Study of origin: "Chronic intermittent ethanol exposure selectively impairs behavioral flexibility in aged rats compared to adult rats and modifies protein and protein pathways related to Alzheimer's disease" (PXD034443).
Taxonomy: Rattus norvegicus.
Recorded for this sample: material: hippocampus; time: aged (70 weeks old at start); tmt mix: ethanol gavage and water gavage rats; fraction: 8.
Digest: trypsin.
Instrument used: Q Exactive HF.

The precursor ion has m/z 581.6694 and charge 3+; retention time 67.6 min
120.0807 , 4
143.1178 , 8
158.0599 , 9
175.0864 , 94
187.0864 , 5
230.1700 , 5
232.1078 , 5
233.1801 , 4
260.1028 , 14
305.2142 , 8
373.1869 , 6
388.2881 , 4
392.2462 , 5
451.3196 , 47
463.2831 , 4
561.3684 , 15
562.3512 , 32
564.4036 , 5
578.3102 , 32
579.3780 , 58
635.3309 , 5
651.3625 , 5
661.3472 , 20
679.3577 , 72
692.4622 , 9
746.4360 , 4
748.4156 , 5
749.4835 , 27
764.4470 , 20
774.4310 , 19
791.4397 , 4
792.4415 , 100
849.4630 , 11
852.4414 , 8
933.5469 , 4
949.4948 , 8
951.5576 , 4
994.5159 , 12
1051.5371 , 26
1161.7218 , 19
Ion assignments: y1 451.3196, y2 579.3780, y3 692.4622, y4 749.4835, y5 951.5576, b1 392.2462, b2 463.2831, b3 578.3102, b4 679.3577, b5 792.4415, b6 994.5159, b7 1051.5371, y2-H2O 561.3684, y2-NH3 562.3512, b4-H2O 661.3472, b5-H2O 774.4310, a4 651.3625, a5 764.4470, internal-W[+15.9949]G-CO 232.1078, internal-W[+15.9949]G 260.1028, internal-LW[+15.9949]G 373.1869, tag ion 305.2142
Candidate sequences:
#1 [+304.2071]-SADTLW[+15.9949]GIQK[+304.2071] | 90%
Mods: a TMTpro tag on the N-terminus, oxidation on W6 and a TMTpro tag on K10 | Calculated mass: 1741.9860 Da | Mass error: +0.2 ppm | Share of listed intensity explained: 72% | Order not fixed by the main ion series: none